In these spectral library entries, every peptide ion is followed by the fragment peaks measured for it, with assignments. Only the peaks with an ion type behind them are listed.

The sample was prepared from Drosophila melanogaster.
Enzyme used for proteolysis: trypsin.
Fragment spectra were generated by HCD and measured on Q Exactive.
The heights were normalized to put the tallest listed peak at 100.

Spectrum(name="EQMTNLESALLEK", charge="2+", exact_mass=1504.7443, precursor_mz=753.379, peak_list=[
    (101.071, 17, "immonium Q"),
    (102.055, 37, "a1"),
    (104.053, 52, "immonium M"),
    (129.102, 62, "y1-H2O"),
    (130.086, 24, "y1-NH3"),
    (147.113, 52, "y1"),
    (205.100, 12, "int(MT-CO)"),
    (216.098, 12, "int(TN)"),
    (228.134, 12, "int(NL)"),
    (233.095, 17, "int(MT)"),
    (240.098, 100, "b2-H2O"),
    (241.082, 19, "b2-NH3"),
    (243.134, 18, "int(LE)"),
    (258.109, 73, "b2"),
    (258.145, 32, "y2-H2O"),
    (276.155, 29, "y2"),
    (371.138, 26, "b3-H2O"),
    (389.239, 37, "y3"),
    (401.204, 13, "int(LESA)"),
    (472.184, 17, "b4-H2O"),
    (502.323, 24, "y4"),
    (573.362, 15, "y5"),
    (660.392, 44, "y6"),
    (699.311, 19, "b6-H2O"),
    (789.434, 48, "y7"),
    (902.519, 33, "y8"),
    (1016.561, 30, "y9"),
    (1117.612, 33, "y10"),
    (1248.649, 24, "y11")
])
Assignment confidence: 0.99

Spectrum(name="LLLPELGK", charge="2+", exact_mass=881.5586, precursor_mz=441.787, peak_list=[
    (102.055, 7, "immonium E"),
    (129.102, 37, "y1-H2O"),
    (130.086, 20, "y1-NH3"),
    (147.113, 20, "y1"),
    (199.181, 100, "a2"),
    (204.135, 17, "y2"),
    (227.175, 54, "b2"),
    (317.218, 36, "y3"),
    (340.187, 26, "int(LPE)"),
    (446.259, 11, "y4"),
    (543.313, 63, "y5"),
    (656.400, 42, "y6")
])
Assignment confidence: 0.99

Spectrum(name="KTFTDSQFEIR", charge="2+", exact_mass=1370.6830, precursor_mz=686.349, peak_list=[
    (101.071, 18, "immonium Q"),
    (101.107, 19, "a1"),
    (102.055, 13, "immonium E"),
    (120.081, 36, "immonium F"),
    (175.118, 54, "y1"),
    (212.138, 17, "b2-H2O"),
    (221.128, 21, "int(TF-CO)"),
    (230.149, 15, "b2"),
    (249.122, 10, "int(TF)"),
    (288.202, 55, "y2"),
    (564.312, 13, "y4"),
    (677.336, 13, "p-H2O^2"),
    (677.838, 15, "p-NH3^2"),
    (779.402, 69, "y6"),
    (894.429, 38, "y7"),
    (995.475, 68, "y8"),
    (1142.545, 100, "y9"),
    (1225.584, 15, "y10-H2O"),
    (1243.592, 83, "y10")
])
Assignment confidence: 0.99